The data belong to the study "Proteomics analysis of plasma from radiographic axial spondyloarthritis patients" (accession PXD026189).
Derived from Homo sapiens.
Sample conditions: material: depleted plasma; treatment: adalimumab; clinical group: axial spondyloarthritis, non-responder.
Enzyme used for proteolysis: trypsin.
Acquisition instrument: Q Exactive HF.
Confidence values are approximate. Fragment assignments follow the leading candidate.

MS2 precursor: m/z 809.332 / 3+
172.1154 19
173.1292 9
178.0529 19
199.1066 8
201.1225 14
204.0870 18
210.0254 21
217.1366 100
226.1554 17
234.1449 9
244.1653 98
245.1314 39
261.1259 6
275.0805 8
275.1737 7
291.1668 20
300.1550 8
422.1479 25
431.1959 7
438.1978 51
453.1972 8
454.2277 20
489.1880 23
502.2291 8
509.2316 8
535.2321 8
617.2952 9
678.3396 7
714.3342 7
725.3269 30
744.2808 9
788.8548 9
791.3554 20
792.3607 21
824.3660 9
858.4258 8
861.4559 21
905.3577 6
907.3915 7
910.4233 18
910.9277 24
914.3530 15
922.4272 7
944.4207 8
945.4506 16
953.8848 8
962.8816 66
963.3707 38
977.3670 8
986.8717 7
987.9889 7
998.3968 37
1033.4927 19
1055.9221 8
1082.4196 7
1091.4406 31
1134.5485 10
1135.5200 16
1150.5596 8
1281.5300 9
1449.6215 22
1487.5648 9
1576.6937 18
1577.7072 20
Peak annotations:
217.1366,a2
234.1449,y2
245.1314,b2
291.1668,y3
300.1550,LAD internal
431.1959,b4
454.2277,y4
502.2291,b5
617.2952,y5
678.3396,b7-H2O
858.4258,y8
905.3577,y16-H2O^2
914.3530,y16^2
945.4506,y9
953.8848,y17-H2O^2
962.8816,y17^2
977.3670,b9
998.3968,y18^2
1055.9221,y19^2
1082.4196,y20-H2O^2
1091.4406,y20^2
1449.6215,y13
Top hit: MLADAPPQDPSC(cam)C(cam)SGALYYGSK with a calcium ion in place of two protons (+37.947 Da); the site is not settled
Assignment confidence: 90%
Could also be: n/a
Organism: Homo sapiens